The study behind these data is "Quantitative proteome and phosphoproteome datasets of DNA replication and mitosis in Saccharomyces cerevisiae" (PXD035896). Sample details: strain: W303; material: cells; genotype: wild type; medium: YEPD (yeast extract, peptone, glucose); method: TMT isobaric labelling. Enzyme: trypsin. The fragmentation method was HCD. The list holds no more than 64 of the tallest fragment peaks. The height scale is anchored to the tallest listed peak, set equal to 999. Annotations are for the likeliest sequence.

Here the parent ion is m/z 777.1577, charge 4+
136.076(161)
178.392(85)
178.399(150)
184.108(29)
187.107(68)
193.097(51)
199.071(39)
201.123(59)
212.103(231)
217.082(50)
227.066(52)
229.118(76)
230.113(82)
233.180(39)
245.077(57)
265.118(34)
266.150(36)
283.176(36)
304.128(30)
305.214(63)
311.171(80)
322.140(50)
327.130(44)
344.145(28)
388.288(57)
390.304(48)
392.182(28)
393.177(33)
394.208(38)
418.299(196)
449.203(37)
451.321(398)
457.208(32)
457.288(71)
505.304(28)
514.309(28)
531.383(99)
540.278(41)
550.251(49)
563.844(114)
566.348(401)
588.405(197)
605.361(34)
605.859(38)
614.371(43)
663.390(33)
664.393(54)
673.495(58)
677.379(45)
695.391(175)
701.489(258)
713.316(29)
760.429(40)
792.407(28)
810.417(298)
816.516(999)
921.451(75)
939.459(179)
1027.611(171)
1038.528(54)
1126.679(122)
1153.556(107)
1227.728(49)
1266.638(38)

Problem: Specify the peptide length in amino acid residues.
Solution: A total of 22 residues.

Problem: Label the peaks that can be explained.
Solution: 451.321 (y1 +K[+304.2071]) | 566.348 (y2 +D) | 695.391 (y3 +E) | 810.417 (y4 +D) | 939.459 (y5 +E) | 1038.528 (y6 +V) | 1153.556 (y7 +D) | 1266.638 (y8 +L) | 418.299 (b1 +[+304.2071]-I) | 531.383 (b2 +L) | 588.405 (b3 +G) | 701.489 (b4 +I) | 816.516 (b5 +D) | 1027.611 (b7 +PN) | 1126.679 (b8 +V) | 1227.728 (b9 +T) | 677.379 (y3-H2O) | 792.407 (y4-H2O) | 921.451 (y5-H2O) | 390.304 (a1) | 673.495 (a4) | 184.108 (internal PN-CO) | 201.123 (internal VT) | 212.103 (internal PN) | 217.082 (internal ED-CO) | 227.066 (internal ED-H2O) | 229.118 (internal ID) | 230.113 (internal TQ) | 245.077 (internal ED) | 265.118 (internal YT) | 304.128 (internal YTG-H2O) | 311.171 (internal PNV) | 322.140 (internal YTG) | 327.130 (internal DPN) | 344.145 (internal DVE) | 392.182 (internal YLD) | 393.177 (internal TQY) | 449.203 (internal GYLD) | 540.278 (internal PNVTQ) | 136.076 (imm. Y) | 305.214 (tag ion)

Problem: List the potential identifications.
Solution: [+304.2071]-ILGIDPNVTQYTGYLDVEDEDK[+304.2071], 0.99

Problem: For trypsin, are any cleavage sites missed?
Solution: No site was missed.

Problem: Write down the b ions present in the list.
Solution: b1, b2, b3, b4, b5, b7, b8 and b9.

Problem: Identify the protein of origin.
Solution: Carboxypeptidase Y (PRC1, P00729), residues 118 to 139.

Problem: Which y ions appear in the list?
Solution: y1, y2, y3, y4, y5, y6, y7 and y8.